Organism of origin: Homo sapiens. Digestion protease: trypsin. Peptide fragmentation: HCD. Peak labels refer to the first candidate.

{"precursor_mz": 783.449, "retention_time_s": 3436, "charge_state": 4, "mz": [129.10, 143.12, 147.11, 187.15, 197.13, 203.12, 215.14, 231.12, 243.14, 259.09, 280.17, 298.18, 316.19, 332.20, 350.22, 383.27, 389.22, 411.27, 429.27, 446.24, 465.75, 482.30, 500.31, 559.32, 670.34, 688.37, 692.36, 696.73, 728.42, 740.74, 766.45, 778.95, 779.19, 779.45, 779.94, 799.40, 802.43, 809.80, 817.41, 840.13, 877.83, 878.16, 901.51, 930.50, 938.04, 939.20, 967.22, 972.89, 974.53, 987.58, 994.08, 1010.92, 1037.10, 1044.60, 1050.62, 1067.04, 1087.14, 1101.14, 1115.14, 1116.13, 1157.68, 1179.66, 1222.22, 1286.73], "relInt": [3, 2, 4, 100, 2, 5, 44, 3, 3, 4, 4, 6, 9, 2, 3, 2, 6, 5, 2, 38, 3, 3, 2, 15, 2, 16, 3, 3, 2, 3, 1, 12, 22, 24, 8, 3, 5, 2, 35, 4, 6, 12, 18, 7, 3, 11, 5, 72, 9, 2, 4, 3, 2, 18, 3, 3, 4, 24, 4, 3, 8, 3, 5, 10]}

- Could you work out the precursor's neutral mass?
  Neutral mass: 3129.767 Da; formula: (m/z − 1.00728) × 4.

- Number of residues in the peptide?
  Length: 27 residues.

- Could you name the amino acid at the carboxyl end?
  That is lysine (K).

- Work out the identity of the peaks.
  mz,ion
187.15,a2
972.89,y25(3+)
215.14,b2
446.24,y5
817.41,y8
779.45,p-NH3(4+) 13C
1101.14,b18(2+)
779.19,p-NH3(4+)
901.51,y23(3+)
1044.60,b17(2+)
688.37,y7
559.32,y6
878.16,y22(3+) 13C
778.95,p-H2O(4+)
939.20,y24(3+)
1286.73,b21(2+)
316.19,b3
1157.68,b19(2+)
930.50,y9
389.22,y4
298.18,b3-H2O
877.83,y22(3+)
802.43,y20(3+)
1222.22,b20(2+)
411.27,b4-H2O
840.13,y21(3+)
280.17,y6(2+)
147.11,y1
259.09,internal EE
799.40,y8-H2O
696.73,b17(3+)
129.10,y1-H2O
482.30,b5-H2O
465.75,y9(2+)
243.14,internal LE
987.58,b16(2+)
332.20,y3
429.27,b4
500.31,b5
197.13,b2-H2O

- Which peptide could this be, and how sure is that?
  TLTLALIWQLMRRYTLNILEEIGGGQK
How sure: firm, 99%